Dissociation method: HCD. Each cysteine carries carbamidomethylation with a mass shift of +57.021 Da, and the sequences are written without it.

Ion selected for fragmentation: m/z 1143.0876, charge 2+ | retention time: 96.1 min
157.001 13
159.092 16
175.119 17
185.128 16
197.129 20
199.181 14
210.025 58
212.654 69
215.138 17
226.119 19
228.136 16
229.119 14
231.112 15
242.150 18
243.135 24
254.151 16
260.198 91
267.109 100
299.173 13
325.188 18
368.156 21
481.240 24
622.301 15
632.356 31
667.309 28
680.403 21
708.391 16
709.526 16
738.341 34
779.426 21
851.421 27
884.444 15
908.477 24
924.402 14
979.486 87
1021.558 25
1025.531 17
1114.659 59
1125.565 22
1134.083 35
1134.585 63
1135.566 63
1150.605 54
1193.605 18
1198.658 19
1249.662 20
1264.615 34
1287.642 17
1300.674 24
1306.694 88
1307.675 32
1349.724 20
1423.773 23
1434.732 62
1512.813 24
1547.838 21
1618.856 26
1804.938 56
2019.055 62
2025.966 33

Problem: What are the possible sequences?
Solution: HETLGEALQGVELEFSGLDIK [very high, 99%]

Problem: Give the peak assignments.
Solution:
y2	260.198
y6	632.356
y7	779.426
y8	908.477
y9	1021.558
y10	1150.605
y11	1249.662
y12	1306.694
y13	1434.732
y14	1547.838
y15	1618.856
y17	1804.938
y19	2019.055
b2	267.109
b3	368.156
b4	481.240
b6	667.309
b7	738.341
b8	851.421
b9	979.486
b11	1135.566
b12	1264.615
b19	2025.966
precursor-H2O²⁺	1134.083
precursor-NH3²⁺	1134.585
int. AL	185.128
int. TL-H2O	197.129
int. TL	215.138
int. VE	229.119
int. LQ	242.150
int. EL	243.135
int. LQG	299.173

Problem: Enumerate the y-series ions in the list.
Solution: y2, y6, y7, y8, y9, y10, y11, y12, y13, y14, y15, y17 and y19.